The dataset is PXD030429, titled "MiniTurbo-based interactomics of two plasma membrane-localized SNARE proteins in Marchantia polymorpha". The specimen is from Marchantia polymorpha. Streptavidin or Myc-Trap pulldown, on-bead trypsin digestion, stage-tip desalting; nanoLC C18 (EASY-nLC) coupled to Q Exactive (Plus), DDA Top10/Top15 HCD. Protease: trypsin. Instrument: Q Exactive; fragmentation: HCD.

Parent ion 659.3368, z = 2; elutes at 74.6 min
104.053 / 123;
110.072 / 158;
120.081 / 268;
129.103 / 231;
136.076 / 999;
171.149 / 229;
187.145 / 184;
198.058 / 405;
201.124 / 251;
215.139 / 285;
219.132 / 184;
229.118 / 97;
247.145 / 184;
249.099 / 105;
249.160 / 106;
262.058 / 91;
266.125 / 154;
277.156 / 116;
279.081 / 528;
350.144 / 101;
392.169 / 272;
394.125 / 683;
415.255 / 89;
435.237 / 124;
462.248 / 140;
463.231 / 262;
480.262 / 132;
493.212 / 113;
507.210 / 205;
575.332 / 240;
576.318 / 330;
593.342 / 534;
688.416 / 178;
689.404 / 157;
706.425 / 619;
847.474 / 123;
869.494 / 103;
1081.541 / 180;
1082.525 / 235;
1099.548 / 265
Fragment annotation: y2 +LS at 219.132; b2 +QH at 266.125; b4 +TL at 480.262; b5 +I at 593.342; b6 +I at 706.425; b7 +Y at 869.494; b9 +DD at 1099.548; y2-H2O at 201.124; b2-NH3 at 249.099; b3-NH3 at 350.144; b4-H2O at 462.248; b4-NH3 at 463.231; b5-H2O at 575.332; b5-NH3 at 576.318; b6-H2O at 688.416; b6-NH3 at 689.404; b9-H2O at 1081.541; b9-NH3 at 1082.525; int(TL-CO) at 187.145; int(TL) at 215.139; int(DL) at 229.118; int(IY-CO) at 249.160; int(IY) at 277.156; int(YDD) at 394.125; int(IYDD) at 507.210; Imm-H at 110.072; Imm-Y at 136.076
Call: QHTLIIYDDLS (prob. 0.99)
PTMs: none; Error: -1.7 ppm; Bond coverage: 6 of 10; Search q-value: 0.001; Precursor neutral mass: 1316.659 Da; Order not shown by the fragments: Q1-H2, T3-L4, L10-S11